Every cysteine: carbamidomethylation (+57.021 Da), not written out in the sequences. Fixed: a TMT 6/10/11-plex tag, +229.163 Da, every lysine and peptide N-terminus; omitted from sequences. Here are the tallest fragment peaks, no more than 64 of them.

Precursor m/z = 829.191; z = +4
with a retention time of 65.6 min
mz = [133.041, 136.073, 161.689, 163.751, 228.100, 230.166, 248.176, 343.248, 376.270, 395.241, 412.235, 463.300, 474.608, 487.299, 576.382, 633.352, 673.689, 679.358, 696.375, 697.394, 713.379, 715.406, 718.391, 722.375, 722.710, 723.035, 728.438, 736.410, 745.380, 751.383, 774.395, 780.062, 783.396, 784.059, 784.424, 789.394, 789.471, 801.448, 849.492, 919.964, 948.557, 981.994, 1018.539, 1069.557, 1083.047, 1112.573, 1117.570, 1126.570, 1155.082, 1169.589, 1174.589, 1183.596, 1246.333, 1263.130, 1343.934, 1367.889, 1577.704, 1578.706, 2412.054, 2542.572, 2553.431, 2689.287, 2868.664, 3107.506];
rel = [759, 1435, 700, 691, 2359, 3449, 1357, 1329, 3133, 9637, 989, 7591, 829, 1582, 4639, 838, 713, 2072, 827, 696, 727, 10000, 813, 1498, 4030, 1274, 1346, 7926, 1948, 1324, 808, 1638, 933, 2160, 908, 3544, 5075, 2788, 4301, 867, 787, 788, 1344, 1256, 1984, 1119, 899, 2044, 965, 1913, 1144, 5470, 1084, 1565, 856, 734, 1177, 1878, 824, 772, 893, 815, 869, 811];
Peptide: KSDPVVSYRETVSEESNVLCLSK (prob. 0.90)
Chemical formula: C135[13C]12H244N33[15N]3O47S | Monoisotopic mass: 3312.7844 Da | Matched intensity: 56% | Cleavages seen: 10 of 22 | Species: Mus musculus | Order not shown by the fragments: K1-D3, P4-E14
Fragment ions:
395.241	b3²⁺
736.410	y4
463.300	y2
1183.596	b17²⁺
789.471	b3
576.382	y3
849.492	y5
789.394	b17³⁺
230.166	tag ion
376.270	y1
801.448	b10-H2O²⁺
679.358	b14³⁺
1126.570	b16²⁺
1263.130	y20²⁺
722.375	b15³⁺
136.073	Imm-Y
1018.539	b14²⁺
751.383	b16³⁺
1174.589	b17-H2O²⁺
1117.570	b16-H2O²⁺
981.994	y15-NH3²⁺
948.557	y6
133.041	Imm-C(cam)

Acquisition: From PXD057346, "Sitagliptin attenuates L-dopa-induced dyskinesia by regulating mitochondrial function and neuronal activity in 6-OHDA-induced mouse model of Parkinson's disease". The sample was obtained from Mus musculus. Cleaved with trypsin. The spectra come from Orbitrap Exploris 240, and fragmentation was by HCD.